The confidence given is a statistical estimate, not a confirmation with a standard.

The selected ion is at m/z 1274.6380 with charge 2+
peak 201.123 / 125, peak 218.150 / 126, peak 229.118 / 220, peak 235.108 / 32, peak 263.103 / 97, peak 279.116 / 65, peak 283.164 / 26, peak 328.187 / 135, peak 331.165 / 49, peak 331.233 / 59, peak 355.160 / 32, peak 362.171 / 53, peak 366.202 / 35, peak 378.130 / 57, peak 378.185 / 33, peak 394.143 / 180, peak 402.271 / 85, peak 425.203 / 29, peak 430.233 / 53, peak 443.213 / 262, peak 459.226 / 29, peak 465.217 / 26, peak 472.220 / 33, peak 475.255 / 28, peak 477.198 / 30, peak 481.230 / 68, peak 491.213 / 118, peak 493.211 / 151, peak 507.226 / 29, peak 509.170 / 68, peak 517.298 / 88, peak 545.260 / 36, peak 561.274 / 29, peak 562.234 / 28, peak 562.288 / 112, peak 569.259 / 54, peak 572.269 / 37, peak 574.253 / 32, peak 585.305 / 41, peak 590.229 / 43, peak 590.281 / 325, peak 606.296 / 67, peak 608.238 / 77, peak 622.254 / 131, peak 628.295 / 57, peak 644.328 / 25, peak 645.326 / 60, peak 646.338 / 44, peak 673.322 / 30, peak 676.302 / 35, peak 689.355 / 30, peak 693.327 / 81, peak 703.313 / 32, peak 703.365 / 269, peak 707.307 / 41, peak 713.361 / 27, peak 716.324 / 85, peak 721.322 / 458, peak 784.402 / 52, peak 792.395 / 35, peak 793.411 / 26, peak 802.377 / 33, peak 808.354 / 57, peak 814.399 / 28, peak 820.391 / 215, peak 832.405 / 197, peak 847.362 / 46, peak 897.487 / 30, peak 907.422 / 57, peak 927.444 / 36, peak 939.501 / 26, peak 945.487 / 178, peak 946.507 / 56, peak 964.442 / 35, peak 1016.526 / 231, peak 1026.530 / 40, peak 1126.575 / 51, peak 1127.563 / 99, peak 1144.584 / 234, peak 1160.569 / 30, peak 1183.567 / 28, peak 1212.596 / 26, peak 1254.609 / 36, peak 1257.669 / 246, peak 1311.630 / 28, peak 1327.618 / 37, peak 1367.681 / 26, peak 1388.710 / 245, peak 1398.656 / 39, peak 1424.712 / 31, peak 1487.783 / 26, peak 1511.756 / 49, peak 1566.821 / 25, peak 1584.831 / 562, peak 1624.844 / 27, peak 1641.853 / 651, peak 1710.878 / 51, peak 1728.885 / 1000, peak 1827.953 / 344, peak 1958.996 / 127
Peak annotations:
218.150,y2
331.233,y3
402.271,y4
517.298,y5
646.338,y6
703.365,y7
832.405,y8
945.487,y9
1016.526,y10
1144.584,y11
1257.669,y12
1388.710,y13
1487.783,y14
1584.831,y15
1641.853,y16
1728.885,y17
1827.953,y18
1958.996,y19
229.118,b2
328.187,b3
443.213,b4
590.281,b5
721.322,b6
820.391,b7
907.422,b8
964.442,b9
1160.569,b11
814.399,y8-H2O
1126.575,y11-H2O
1127.563,y11-NH3
1566.821,y15-H2O
784.402,y15-NH3++
1710.878,y17-H2O
425.203,b4-H2O
572.269,b5-H2O
703.313,b6-H2O
802.377,b7-H2O
201.123,a2
562.288,a5
693.327,a6
792.395,a7
235.108,internal-DF-CO
263.103,internal-DF
279.116,internal-FM
362.171,internal-VDF
378.185,internal-FMV
394.143,internal-DFM
465.217,internal-FMVS
475.255,internal-LVDF
493.211,internal-VDFM
Shortlist:
1) DLVDFMVSGPVMIQALEGEN(deam)AIAK	confident, 99%
Chemical formula: C112H182N26O37S2
Calculated mass: 2547.2601 Da
Explained intensity: 78%
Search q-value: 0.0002
Protein: Nucleoside diphosphate kinase (ndk, Q0K958)
Location: 62-85
Organism: Cupriavidus necator
Neutral mass: 2547.261 Da
Order not shown by the fragments: D1-L2, A23-K24

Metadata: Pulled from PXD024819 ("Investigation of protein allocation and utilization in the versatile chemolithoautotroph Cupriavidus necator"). The material is from Cupriavidus necator H16. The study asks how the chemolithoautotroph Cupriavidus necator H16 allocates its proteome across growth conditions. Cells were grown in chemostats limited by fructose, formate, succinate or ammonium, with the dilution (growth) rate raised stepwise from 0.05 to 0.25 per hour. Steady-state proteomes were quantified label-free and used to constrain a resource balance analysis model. Sample conditions: strain: H16 (DSM 428); genome: GCA_000009285.2; material: whole cells; setting: chemostat steady state; medium: minimal medium, ammonium limitation (fructose carbon source); dilution rate: 0.25 per hour. Protease used: trypsin. Peptides were fragmented with HCD and the spectra were recorded on Q Exactive HF.